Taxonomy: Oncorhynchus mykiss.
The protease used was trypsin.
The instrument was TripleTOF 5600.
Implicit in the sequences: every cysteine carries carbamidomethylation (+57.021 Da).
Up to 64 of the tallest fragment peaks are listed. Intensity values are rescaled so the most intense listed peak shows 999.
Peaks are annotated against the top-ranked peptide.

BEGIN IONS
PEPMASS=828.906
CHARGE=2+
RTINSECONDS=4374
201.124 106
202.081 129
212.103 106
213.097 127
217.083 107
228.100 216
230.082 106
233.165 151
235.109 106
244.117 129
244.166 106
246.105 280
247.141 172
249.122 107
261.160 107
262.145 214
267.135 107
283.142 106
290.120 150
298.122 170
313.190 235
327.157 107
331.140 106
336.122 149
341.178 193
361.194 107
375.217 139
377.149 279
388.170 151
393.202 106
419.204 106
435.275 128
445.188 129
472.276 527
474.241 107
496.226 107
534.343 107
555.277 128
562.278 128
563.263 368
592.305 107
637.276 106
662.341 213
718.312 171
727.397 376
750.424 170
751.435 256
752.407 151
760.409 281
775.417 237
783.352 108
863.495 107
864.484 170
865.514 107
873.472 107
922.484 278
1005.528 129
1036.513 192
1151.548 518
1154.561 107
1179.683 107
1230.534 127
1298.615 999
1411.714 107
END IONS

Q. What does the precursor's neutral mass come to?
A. 1655.797 Da, which is the difference m/z − 1.00728 multiplied by 2.

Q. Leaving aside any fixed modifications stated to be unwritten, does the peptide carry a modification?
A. No reportable modification.

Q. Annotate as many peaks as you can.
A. {"y5": 563.263, "y6": 662.341, "y7": 775.417, "y8": 922.484, "y9": 1036.513, "y10": 1151.548, "y11": 1298.615, "y12": 1411.714, "b3": 246.105, "b3-18": 228.100, "b4-18": 341.178, "b7-17": 718.312}

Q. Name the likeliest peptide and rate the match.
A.
- SGTIFDNFLVSDDVK (confidence 0.99)

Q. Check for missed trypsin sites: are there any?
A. None were missed.

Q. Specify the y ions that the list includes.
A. y5, y6, y7, y8, y9, y10, y11 and y12.

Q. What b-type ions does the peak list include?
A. b3.

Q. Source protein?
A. Calreticulin (A0A8C7M2H3), residues 324 to 338; it is shared, with other genes numbering 4.